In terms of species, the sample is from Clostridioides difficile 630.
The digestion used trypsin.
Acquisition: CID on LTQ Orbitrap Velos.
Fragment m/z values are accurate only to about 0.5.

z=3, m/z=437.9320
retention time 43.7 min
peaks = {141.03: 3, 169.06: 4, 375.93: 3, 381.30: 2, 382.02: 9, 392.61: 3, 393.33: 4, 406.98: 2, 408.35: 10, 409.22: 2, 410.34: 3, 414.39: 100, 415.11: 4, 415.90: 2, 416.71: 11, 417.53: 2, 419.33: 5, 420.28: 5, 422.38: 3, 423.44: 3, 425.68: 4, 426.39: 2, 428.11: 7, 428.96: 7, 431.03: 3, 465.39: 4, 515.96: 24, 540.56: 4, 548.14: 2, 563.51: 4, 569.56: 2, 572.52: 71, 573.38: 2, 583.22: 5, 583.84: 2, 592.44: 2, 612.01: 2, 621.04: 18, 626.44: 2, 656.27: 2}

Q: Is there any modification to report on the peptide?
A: Yes: oxidation on M5.

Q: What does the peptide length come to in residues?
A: It contains 12 residues.

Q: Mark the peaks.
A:
465.39,y8++
515.96,y9++
572.52,y10++
382.02,y10+++
621.04,y11++
414.39,y11+++
169.06,b2
408.35,y11-H2O+++
141.03,a2

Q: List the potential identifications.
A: APLTM[Oxidation]GVLRPLK
Match probability: 99%
Not ruled out: -